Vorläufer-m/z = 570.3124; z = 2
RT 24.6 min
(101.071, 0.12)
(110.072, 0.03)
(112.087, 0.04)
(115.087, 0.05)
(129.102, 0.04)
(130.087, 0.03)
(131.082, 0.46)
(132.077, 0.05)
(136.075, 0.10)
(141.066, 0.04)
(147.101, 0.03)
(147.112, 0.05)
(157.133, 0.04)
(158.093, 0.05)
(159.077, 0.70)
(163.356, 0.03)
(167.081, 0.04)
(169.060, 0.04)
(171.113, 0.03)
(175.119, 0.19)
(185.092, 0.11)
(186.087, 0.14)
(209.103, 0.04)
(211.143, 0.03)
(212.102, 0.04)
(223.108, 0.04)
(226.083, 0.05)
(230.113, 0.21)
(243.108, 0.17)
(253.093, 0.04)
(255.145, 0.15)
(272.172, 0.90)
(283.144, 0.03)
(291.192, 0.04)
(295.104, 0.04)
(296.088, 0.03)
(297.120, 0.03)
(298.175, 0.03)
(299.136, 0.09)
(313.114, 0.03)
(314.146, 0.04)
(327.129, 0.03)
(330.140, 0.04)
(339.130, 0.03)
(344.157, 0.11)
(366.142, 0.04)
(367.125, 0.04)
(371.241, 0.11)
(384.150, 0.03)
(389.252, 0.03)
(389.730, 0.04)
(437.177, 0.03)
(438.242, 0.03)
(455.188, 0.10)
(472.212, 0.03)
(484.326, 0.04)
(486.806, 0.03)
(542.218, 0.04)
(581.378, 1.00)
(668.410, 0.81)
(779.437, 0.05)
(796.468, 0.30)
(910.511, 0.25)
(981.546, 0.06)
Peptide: SAANQSPLVPR
How sure: high
Modified residues: none
Monoisotopic mass: 1138.6095 Da
Mass error: +0.7 ppm
Matched intensity: 84%
Bond coverage: 9 of 10
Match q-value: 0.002
Peptide ends: one end was not made by the enzyme
Residues whose order the peaks leave open: S1-A2
Explained peaks: 175.119 y1, 272.172 y2, 371.241 y3, 484.326 y4, 581.378 y5, 291.192 y5++, 668.410 y6, 796.468 y7, 910.511 y8, 981.546 y9, 159.077 b2, 230.113 b3, 344.157 b4, 472.212 b5, 158.093 y1-NH3, 255.145 y2-NH3, 779.437 y7-NH3, 389.730 y7-H2O++, 141.066 b2-H2O, 212.102 b3-H2O, 327.129 b4-NH3, 455.188 b5-NH3, 542.218 b6-NH3, 131.082 a2, 167.081 internal SP-H2O, 185.092 internal SP, 186.087 internal AN, 211.143 internal PL, 243.108 internal NQ, 298.175 internal SPL, 314.146 internal ANQ, 330.140 internal NQS, 101.071 immonium Q, 112.087 immonium R-NH3

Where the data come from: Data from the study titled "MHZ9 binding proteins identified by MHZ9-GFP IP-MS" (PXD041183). In terms of species, the sample is from Oryza sativa. The sample: material: etiolated seedlings; treatment: ethylene; dose: 10 μL/L; time: 8 h ethylene, 2-day-old seedlings; extract: GFP-Trap immunoprecipitation. The digesting enzyme was trypsin. Data were collected on Q Exactive.